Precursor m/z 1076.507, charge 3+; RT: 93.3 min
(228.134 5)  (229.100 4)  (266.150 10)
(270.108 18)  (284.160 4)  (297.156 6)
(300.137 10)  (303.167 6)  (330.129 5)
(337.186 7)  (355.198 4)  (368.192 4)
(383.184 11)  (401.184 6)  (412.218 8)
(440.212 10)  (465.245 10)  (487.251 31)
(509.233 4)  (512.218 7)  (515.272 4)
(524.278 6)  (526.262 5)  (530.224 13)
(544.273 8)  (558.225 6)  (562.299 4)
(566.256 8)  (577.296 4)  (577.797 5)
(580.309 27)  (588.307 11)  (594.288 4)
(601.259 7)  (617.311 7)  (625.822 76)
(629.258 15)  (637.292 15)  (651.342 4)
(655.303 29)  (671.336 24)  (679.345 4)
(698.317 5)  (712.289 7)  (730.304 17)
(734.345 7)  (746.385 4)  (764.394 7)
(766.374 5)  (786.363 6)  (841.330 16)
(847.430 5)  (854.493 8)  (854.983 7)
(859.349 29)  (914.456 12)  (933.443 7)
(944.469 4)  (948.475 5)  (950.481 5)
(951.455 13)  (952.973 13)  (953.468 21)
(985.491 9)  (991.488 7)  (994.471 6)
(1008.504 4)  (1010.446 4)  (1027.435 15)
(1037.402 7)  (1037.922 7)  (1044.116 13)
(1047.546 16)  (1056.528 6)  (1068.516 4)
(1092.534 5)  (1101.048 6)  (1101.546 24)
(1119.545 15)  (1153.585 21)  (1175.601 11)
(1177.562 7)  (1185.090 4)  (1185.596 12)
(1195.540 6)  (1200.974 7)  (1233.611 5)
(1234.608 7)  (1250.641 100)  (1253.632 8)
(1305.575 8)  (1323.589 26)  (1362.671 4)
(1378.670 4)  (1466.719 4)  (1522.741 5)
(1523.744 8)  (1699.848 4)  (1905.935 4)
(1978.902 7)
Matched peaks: y3 = 303.167, y5 = 487.251, y7 = 671.336, y8 = 786.363, y9 = 914.456, y10 = 985.491, y11 = 1056.528, y12 = 1153.585, y12^2 = 577.296, y13 = 1250.641, y13^2 = 625.822, y16 = 1522.741, y20^2 = 952.973, y24^2 = 1101.048, y26^2 = 1185.090, b3 = 330.129, b5 = 558.225, b6 = 629.258, b7 = 730.304, b8 = 859.349, b10 = 1027.435, b12 = 1195.540, b14 = 1323.589, y13-17 = 1233.611, y13-17^2 = 617.311, y20-17^2 = 944.469, y24-17^2 = 1092.534, b7-18 = 712.289, b8-18 = 841.330, b14-18 = 1305.575, a5 = 530.224, VQ internal = 228.134, PM internal = 229.100, PAP internal = 266.150, PGD internal = 270.108, PSV internal = 284.160, APAG internal = 297.156, PMA internal = 300.137, PAPA internal = 337.186, PMAT internal = 401.184, AKDP internal = 412.218, PGDLG internal = 440.212, PAPAGA internal = 465.245, PPAAKD internal = 580.309, y12^2 iso1 = 577.797, y20^2 iso1 = 953.468, y13-17 iso1 = 1234.608, y16 iso1 = 1523.744
Proposed peptide: AEEPMATEPAPAGAPGDLGSQPPAAKDPSPSVQG, 0.99
Cleavages seen: 18 of 33 | From protein: Clustered mitochondria protein homolog (CLUH, O75153) | Organism: Homo sapiens | Observed mass: 3226.499 Da

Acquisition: Organisms in this study: Homo sapiens and Mus musculus. Proteins were proteolysed with trypsin. Data acquired on Q Exactive.